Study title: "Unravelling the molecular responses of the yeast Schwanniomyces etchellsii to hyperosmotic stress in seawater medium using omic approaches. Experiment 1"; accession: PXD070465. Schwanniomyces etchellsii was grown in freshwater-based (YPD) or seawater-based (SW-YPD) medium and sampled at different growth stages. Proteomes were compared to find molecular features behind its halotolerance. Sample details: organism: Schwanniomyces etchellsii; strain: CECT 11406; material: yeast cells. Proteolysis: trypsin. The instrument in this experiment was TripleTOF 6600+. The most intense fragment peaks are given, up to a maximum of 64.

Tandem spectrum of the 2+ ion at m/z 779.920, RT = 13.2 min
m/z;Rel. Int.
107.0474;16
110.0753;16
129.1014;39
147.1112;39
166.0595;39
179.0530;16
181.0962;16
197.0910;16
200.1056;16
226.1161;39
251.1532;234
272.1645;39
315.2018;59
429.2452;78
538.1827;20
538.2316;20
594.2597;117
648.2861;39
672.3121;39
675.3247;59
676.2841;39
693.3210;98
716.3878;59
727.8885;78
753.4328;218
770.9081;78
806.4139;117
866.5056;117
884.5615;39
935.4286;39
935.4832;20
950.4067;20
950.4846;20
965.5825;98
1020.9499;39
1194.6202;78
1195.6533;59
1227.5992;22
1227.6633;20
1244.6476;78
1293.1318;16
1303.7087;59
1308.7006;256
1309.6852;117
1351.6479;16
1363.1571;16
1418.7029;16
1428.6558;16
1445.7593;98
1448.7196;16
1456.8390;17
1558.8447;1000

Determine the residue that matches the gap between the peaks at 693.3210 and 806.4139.
Taking the difference yields 113.0929, in agreement with leucine or isoleucine (L/I), residue mass 113.0841.

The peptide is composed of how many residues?
Peptide length = 14 residues.

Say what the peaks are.
147.1112 (y1) | 315.2018 (y3) | 429.2452 (y4) | 753.4328 (y7) | 866.5056 (y8) | 965.5825 (y9) | 1308.7006 (y12) | 1445.7593 (y13) | 251.1532 (b2) | 594.2597 (b5) | 693.3210 (b6) | 806.4139 (b7) | 1244.6476 (b11) | 129.1014 (y1-H2O) | 675.3247 (b6-H2O) | 1227.5992 (b11-NH3) | 770.9081 (precursor-H2O++) | 226.1161 (int(PQ))

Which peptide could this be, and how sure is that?
* IHNNDVLPQVNPAK (confident)

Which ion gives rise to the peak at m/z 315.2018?
m/z: 315.2018 | Ion: y3 | Description: the last 3 residues (PAK), charge 1+

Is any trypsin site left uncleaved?
None.

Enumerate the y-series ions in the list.
y1, y3, y4, y7, y8, y9, y12 and y13.

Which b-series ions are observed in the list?
b2, b5, b6, b7 and b11.